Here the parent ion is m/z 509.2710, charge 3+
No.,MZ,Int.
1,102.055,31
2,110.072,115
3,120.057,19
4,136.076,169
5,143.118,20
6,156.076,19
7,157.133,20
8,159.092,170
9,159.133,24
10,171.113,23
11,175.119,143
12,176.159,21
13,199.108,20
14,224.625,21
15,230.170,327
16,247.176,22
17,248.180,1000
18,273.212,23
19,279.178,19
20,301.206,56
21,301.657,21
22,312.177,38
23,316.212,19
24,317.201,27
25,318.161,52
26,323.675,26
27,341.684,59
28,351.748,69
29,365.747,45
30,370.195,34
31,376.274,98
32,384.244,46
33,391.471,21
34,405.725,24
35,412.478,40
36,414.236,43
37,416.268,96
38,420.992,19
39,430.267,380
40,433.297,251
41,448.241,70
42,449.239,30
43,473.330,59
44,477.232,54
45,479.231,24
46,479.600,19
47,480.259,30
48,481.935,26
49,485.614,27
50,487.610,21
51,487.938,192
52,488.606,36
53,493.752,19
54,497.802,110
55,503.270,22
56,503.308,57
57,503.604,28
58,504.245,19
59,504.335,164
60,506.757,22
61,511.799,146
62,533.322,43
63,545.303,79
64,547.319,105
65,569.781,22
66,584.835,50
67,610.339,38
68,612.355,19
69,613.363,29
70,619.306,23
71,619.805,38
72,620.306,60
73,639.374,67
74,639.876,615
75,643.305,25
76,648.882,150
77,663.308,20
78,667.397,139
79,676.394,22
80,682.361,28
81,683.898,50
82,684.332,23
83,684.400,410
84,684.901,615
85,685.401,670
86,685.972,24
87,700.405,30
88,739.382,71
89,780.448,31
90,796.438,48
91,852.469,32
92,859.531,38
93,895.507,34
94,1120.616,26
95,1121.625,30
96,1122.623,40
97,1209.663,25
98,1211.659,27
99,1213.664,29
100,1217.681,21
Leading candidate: [TMT6plex]-AM[Oxidation]PELGHEIQR 90%
Modified residues: a TMT 6/10/11-plex tag on the N-terminus and oxidation on M2
Chemical formula: C62[13C]4H109N18[15N]O20S
Calculated mass: 1524.7922 Da
Source protein: Protein-export membrane protein SecF (secF, A0A6P1ZKZ6)
Residues: 117-127
Assignments:
  102.055 Imm-E
  110.072 Imm-H
  175.119 y1
  230.170 whole tag
  273.212 a1
  301.206 b1
  341.684 y5++
  370.195 y6++
  384.244 b2-CH4SO
  448.241 b2
  487.938 precursor-CH4SO+++
  503.270 precursor-H2O+++
  503.604 precursor-H2O+++ iso1
  610.339 b4-CH4SO
  682.361 y5
  739.382 y6
  780.448 b6-CH4SO
  852.469 y7

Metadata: Origin (species): Oceanidesulfovibrio marinus. Sample conditions: run type: fraction series; strain: CS1; material: cells. For digestion, trypsin was used. Instrument: Q Exactive Plus, HCD.